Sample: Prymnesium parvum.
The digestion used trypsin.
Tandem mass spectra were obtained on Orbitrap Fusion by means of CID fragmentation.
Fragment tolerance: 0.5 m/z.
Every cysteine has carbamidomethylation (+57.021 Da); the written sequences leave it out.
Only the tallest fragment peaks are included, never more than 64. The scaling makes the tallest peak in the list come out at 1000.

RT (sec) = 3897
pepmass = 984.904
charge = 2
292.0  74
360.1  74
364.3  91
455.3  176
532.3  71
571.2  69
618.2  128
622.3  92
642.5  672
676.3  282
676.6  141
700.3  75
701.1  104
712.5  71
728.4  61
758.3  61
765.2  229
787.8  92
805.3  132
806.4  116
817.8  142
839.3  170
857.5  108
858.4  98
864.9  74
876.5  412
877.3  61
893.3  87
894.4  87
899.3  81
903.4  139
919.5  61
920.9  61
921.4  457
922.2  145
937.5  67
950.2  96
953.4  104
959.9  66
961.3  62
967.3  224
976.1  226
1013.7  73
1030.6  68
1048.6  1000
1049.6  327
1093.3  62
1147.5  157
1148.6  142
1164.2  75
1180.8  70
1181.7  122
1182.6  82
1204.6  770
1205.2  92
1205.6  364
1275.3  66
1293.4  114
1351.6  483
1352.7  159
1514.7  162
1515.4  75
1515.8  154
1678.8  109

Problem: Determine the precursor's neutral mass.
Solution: 1967.793 Da, calculated as (m/z − 1.00728) × 2.

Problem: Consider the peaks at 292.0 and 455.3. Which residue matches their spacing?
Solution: The gap equals 163.3 and corresponds to tyrosine (Y), which has a residue mass of 163.1.

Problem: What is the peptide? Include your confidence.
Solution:
1. MCYYM[+15.9949]GVGDAESGTAGGVK, 99%

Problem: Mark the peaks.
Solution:
ion	m/z
y4	360.1
y6 +TA	532.3
y8 +SG	676.3
y9 +E	805.3
y10 +A	876.5
y12 +GD	1048.6
y13 +V	1147.5
y14 +G	1204.6
y15 +M[+15.9949]	1351.6
y16 +Y	1514.7
y17 2+ +Y	839.3
y18 2+ +C	919.5
b2 +MC	292.0
b3 +Y	455.3
b4 +Y	618.2
b5 +M[+15.9949]	765.2
b7 +GV	921.4
b9 +GD	1093.3
b10 +A	1164.2
b11 +E	1293.4
y7-H2O	571.2
y12-H2O	1030.6
b7-H2O	903.4
b8-NH3	961.3
b11-H2O	1275.3
a7	893.3
precursor-H2O 2+	976.1
y10 13C	877.3
b7 13C	922.2
y12 13C	1049.6
y13 13C	1148.6
y15 13C	1352.7

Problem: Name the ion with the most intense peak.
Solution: The peak at m/z 1048.6 belongs to y12, i.e. the last 12 residues (GDAESGTAGGVK), charge 1+.

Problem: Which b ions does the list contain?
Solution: b2, b3, b4, b5, b7, b9, b10 and b11.

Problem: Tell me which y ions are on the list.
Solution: y4, y6, y8, y9, y10, y12, y13, y14, y15, y16, y17 and y18.

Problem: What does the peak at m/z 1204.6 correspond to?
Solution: The signal at m/z 1204.6 is annotated y14: the last 14 residues (GVGDAESGTAGGVK), charge 1+.